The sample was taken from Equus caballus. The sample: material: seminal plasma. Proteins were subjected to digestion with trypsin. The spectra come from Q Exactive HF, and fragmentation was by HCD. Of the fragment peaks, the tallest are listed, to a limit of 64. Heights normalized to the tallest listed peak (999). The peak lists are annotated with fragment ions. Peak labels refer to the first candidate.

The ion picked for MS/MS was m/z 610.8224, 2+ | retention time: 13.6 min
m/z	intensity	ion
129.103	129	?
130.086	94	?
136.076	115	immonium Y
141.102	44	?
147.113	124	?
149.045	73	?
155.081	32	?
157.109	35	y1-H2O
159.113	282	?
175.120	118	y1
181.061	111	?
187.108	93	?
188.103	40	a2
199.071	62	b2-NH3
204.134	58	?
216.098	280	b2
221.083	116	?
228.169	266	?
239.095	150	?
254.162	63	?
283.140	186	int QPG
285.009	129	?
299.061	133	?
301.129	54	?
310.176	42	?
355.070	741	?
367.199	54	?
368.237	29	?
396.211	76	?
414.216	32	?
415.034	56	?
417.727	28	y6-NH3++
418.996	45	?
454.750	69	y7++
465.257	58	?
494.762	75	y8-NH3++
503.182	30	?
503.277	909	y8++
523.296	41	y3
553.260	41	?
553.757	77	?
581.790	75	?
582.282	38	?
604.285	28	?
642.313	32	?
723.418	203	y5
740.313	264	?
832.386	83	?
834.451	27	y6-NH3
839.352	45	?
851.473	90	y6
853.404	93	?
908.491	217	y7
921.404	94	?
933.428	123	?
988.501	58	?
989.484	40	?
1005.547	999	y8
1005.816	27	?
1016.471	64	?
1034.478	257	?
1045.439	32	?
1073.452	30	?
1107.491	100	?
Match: SQPGQLSK[Carbamidomethyl]YR, 75%
Measured neutral mass: 1219.630 Da